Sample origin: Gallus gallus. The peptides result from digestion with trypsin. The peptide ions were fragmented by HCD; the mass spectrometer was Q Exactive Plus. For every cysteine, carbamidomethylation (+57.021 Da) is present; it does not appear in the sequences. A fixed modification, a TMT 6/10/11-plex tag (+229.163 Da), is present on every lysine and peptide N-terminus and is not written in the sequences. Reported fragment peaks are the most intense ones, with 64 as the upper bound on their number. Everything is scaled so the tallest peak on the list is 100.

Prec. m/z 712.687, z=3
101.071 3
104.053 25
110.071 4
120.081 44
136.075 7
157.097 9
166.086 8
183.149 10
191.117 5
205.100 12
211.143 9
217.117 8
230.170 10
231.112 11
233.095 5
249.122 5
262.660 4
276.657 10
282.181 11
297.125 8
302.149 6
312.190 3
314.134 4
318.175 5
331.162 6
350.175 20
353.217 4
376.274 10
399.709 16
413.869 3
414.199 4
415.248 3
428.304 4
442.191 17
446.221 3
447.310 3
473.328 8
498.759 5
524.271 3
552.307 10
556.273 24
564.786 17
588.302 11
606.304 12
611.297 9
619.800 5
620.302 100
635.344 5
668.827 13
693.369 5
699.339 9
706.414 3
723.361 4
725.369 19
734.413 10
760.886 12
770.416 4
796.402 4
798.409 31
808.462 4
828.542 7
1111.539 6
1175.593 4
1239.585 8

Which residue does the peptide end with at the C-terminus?
The residue is phenylalanine (F).

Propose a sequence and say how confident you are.
GAGHM[Oxidation]VPTDQPLAAFTMF
Reliability: 0.99

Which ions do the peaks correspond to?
{"immonium Q": 101.071, "immonium M": 104.053, "immonium H": 110.071, "immonium F": 120.081, "y1": 166.086, "PL-CO internal": 183.149, "TM-CO internal": 205.100, "PL internal": 211.143, "cleaved tag": 230.170, "FT-H2O internal": 231.112, "TM internal": 233.095, "FT internal": 249.122, "b4++": 276.657, "PLA internal": 282.181, "y2": 297.125, "PTD internal": 314.134, "b5++": 350.175, "PLAA internal": 353.217, "b6++": 399.709, "b3": 415.248, "PTDQ internal": 442.191, "b8++": 498.759, "b4": 552.307, "b9++": 556.273, "b10-H2O++": 611.297, "b10++": 620.302, "b5-CH4SO": 635.344, "b11++": 668.827, "b5": 699.339, "b12++": 725.369, "b6-CH4SO": 734.413, "b13++": 760.886, "a6": 770.416, "b14++": 796.402, "b6": 798.409, "b9": 1111.539, "b10-CH4SO": 1175.593, "b10": 1239.585}

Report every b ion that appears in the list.
b3, b4, b5, b6, b8, b9, b10, b11, b12, b13 and b14.